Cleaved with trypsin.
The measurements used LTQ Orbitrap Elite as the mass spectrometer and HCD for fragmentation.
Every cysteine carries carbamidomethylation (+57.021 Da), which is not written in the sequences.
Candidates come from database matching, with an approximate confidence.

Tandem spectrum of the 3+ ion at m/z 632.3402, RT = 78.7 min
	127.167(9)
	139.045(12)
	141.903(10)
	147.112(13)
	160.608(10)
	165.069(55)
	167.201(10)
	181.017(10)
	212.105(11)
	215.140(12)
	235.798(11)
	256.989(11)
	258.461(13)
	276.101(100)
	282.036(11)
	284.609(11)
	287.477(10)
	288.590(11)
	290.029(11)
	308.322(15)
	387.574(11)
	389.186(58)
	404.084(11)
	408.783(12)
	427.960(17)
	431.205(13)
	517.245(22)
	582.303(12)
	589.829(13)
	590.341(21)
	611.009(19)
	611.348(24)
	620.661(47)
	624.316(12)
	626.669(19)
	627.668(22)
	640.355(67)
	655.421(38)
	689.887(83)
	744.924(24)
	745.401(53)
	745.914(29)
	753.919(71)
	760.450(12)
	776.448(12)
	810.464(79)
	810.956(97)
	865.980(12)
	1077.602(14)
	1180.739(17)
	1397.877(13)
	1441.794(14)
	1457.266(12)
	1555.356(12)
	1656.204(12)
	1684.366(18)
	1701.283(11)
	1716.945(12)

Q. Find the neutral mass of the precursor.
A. Taking the proton mass 1.00728 off the m/z and then multiplying by 3 gives 1893.999 Da.

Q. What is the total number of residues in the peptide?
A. It contains 17 residues.

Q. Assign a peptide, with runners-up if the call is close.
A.
1. M(+15.99)QLQVTTK(+100.02)GHPAVVAAK [probable]
2. M(+15.99)QLQVTTKGHPAVVAAK(+100.02) [unlikely]

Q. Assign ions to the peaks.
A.
147.112	y1 +K
655.421	y7
1077.602	y10 +K(+100.02)GH
589.829	y11++ +T
640.355	y12++ +T
689.887	y13++ +V
753.919	y14++ +Q
810.464	y15++ +L
276.101	b2 +M(+15.99)Q
389.186	b3 +L
517.245	b4 +Q
744.924	y14-H2O++
745.401	y14-NH3++
865.980	y16-NH3++
212.105	b2-CH4SO
611.009	prec-CH4SO+++
626.669	prec-NH3+++
611.348	prec-CH4SO+++ iso1